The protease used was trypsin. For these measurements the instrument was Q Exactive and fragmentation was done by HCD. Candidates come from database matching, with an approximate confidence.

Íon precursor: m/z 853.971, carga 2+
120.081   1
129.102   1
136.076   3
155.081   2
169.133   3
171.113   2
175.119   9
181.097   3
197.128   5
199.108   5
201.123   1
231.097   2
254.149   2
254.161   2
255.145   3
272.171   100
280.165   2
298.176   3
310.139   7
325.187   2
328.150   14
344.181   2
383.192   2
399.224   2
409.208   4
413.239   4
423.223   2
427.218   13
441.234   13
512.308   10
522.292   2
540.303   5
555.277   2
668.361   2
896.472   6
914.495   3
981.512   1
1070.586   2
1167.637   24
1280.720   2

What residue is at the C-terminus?
The residue is arginine (R).

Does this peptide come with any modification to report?
No, there is none to report.

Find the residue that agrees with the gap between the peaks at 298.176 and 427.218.
The gap amounts to 129.042; the matching residue is glutamate (E) at residue mass 129.043.

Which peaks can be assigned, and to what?
175.119 = y1, 272.171 = y2, 914.495 = y8, 1070.586 = y10, 1167.637 = y11, 1280.720 = y12, 197.128 = b2, 298.176 = b3, 427.218 = b4, 540.303 = b5, 254.161 = y2-H2O, 255.145 = y2-NH3, 280.165 = b3-H2O, 409.208 = b4-H2O, 522.292 = b5-H2O, 169.133 = a2, 399.224 = a4, 512.308 = a5, 155.081 = PG internal, 171.113 = VA internal, 181.097 = PT-H2O internal, 199.108 = PT internal, 231.097 = TE internal, 254.149 = PGV internal, 310.139 = PTE-H2O internal, 325.187 = PGVA internal, 328.150 = PTE internal, 344.181 = TEL internal, 441.234 = PTEL internal, 555.277 = PGVATE internal

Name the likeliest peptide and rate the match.
VPTELPGVATEILDPR
ID confidence: 0.99
Competing matches: none

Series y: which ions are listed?
y1, y2, y8, y10, y11 and y12.

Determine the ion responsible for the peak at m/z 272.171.
That's y2 at m/z 272.171, in other words the last 2 residues (PR), charge 1+.

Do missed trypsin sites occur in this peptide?
No.

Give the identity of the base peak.
m/z 272.171 is identified as y2, representing the last 2 residues (PR), charge 1+.